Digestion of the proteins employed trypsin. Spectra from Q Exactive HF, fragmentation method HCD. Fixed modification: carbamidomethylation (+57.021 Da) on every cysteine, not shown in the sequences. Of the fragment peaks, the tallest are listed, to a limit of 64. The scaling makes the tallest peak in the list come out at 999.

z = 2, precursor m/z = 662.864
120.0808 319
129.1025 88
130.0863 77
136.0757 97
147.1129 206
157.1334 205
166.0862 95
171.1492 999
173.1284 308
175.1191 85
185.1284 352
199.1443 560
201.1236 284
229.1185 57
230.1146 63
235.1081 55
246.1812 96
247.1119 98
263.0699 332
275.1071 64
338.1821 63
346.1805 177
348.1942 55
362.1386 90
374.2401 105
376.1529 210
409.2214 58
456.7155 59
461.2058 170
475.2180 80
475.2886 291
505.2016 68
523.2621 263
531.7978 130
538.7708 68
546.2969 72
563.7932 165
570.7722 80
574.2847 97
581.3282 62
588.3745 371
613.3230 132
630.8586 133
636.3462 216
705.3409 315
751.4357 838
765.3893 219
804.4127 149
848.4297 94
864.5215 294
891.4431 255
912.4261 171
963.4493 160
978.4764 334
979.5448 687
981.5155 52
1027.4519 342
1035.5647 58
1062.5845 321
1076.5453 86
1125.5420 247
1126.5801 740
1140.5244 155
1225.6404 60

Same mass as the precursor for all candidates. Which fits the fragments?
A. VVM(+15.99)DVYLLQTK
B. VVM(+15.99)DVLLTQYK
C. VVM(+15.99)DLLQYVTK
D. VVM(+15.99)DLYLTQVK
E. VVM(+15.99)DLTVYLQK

Candidate D, VVM(+15.99)DLYLTQVK.

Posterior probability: 0.99
Marked peaks:
* 147.11 = y(1)
* 246.18 = y(2)
* 374.24 = y(3)
* 475.29 = y(4)
* 588.37 = y(5)
* 751.44 = y(6)
* 864.52 = y(7)
* 979.54 = y(8)
* 1126.58 = y(9)
* 563.79 = y(9)(2+)
* 1225.64 = y(10)
* 613.32 = y(10)(2+)
* 199.14 = b(2)
* 346.18 = b(3)
* 461.21 = b(4)
* 574.28 = b(5)
* 129.10 = y(1)-18
* 130.09 = y(1)-17
* 1062.58 = y(9)-64
* 531.80 = y(9)-64(2+)
* 581.33 = y(10)-64(2+)
* 171.15 = a(2)
* 546.30 = a(5)
* 229.12 = int(DL)
* 230.11 = int(TQ)
* 247.11 = int(VM(+15.99))
* 263.07 = int(M(+15.99)D)
* 362.14 = int(VM(+15.99)D)
* 376.15 = int(M(+15.99)DL)
* 136.08 = immonium Y
Apparently also in the isolation window: SLFSSVGDVESAK, charge 2, m/z 663.33; its peaks: b(2) 201.12, b(3) 348.19, y(7) 705.34, y(8) 804.41, y(9) 891.44, y(10) 978.48, y(11) 1125.54